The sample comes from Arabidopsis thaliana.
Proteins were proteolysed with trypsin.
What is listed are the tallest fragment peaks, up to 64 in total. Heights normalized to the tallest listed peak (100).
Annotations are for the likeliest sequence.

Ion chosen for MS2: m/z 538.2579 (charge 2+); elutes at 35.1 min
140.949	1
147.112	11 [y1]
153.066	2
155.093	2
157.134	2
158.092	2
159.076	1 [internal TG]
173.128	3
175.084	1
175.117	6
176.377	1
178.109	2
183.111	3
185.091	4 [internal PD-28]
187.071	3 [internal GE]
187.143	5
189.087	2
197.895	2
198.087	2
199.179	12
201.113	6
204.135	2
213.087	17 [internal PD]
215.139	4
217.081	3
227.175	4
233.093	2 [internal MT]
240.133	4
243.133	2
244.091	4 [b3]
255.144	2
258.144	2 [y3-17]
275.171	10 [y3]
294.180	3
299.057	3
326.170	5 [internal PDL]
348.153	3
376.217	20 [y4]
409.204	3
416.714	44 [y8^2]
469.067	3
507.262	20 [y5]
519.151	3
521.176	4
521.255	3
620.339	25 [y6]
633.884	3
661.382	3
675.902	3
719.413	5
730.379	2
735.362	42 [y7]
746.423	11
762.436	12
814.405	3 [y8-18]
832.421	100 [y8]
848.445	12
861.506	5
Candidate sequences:
1. GGEPDLMTGAK, probability 99%
Chemical formula: C44H74N12O17S
Monoisotopic mass: 1074.5016 Da